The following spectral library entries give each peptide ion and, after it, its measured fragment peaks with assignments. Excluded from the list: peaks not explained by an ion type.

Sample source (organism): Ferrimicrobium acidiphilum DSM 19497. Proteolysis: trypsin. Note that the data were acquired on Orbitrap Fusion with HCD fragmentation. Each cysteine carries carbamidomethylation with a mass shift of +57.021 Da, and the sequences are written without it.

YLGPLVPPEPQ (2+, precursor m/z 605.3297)
136.075 -- 14 imm. Y
147.076 -- 41 y1
183.149 -- 15 int(PL-CO)
211.142 -- 17 int(PL)
227.102 -- 25 y2-NH3
244.129 -- 269 y2
249.158 -- 18 a2
268.165 -- 26 int(LGP)
277.155 -- 17 b2
310.211 -- 25 int(PLV)
324.155 -- 91 int(PPE)
367.234 -- 47 int(GPLV)
381.250 -- 18 int(LGPL)
470.223 -- 29 y4
516.320 -- 23 a5
544.312 -- 60 b5
550.245 -- 16 y5-NH3
567.278 -- 999 y5
615.386 -- 185 a6
625.372 -- 30 b6-H2O
643.381 -- 274 b6
966.527 -- 71 b9
Probability: 99%

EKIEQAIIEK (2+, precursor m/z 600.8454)
129.102 -- 546 y1-H2O
130.086 -- 106 y1-NH3
147.113 -- 230 y1
240.134 -- 710 b2-H2O
243.135 -- 71 int(IE)
258.145 -- 249 b2
276.156 -- 234 y2
353.219 -- 202 b3-H2O
371.229 -- 261 b3
389.239 -- 223 y3
442.230 -- 135 int(IEQA)
536.329 -- 253 y9++
573.362 -- 163 y5
591.843 -- 973 p-H2O++
701.420 -- 277 y6
794.443 -- 115 b7-H2O
812.451 -- 200 b7
830.466 -- 880 y7
925.537 -- 97 b8
943.549 -- 999 y8
1054.590 -- 134 b9
Probability: 99%

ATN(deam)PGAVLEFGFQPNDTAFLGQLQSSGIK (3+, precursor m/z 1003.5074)
325.187 -- 63 int(PGAV)
327.131 -- 103 int(PND)
404.252 -- 62 y4
491.284 -- 149 y5
513.233 -- 106 b6
567.314 -- 68 int(PGAVLE)
594.292 -- 59 b7-H2O
612.302 -- 331 b7
619.343 -- 171 y6
646.286 -- 63 int(PNDTAF)
725.386 -- 188 b8
732.426 -- 171 y7
829.429 -- 59 y16-H2O++
838.439 -- 303 y16++
838.942 -- 341 y16++ isotope
854.431 -- 209 b9
860.487 -- 117 y8
893.467 -- 65 y17-H2O++
917.508 -- 999 y9
1001.499 -- 159 b10
1030.593 -- 338 y10
1058.526 -- 105 b11
1177.661 -- 435 y11
1205.586 -- 112 b12
1206.593 -- 115 b12 isotope
1248.695 -- 138 y12
1249.697 -- 138 y12 isotope
1315.637 -- 62 b13-H2O
1333.652 -- 274 b13
1349.745 -- 64 y13
1350.746 -- 80 y13 isotope
1464.772 -- 73 y14
1658.856 -- 65 y16-NH3
1675.866 -- 264 y16
1676.868 -- 314 y16 isotope
Probability: 90%